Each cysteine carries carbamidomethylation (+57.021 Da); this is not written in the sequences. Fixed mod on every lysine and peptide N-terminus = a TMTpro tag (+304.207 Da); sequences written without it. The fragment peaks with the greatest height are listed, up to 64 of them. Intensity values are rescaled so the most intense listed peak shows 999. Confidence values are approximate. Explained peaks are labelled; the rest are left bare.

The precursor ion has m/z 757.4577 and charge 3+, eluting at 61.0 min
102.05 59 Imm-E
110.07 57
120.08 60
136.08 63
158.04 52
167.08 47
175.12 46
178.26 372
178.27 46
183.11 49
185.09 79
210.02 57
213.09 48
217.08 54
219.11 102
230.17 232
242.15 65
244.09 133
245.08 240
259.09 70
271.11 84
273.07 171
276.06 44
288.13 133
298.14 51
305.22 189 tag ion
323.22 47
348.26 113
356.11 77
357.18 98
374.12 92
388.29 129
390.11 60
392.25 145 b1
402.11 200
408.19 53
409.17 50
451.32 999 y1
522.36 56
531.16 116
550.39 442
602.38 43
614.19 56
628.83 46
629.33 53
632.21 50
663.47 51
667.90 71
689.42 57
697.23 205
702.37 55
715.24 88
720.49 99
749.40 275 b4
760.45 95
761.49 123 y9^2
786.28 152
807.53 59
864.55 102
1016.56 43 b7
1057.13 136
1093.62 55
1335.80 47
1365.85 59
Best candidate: SLEDPLGINSGKK (confidence 90%)
Mods: only the fixed ones; Chemical formula: C82[13C]21H175N19[15N]6O30; Precursor error: +2.2 ppm; Bonds covered: 4 of 12; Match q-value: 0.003; Protein's organism: Mus musculus; Residues the ladder does not order: L2-D4, P5-G7, I8-K12

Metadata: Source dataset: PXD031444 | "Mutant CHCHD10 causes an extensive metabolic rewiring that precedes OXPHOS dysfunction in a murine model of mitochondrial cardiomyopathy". In terms of species, the sample is from Mus musculus. Experimental condition: material: heart. The sample was digested using trypsin. Run on Orbitrap Fusion Lumos, fragmented with HCD.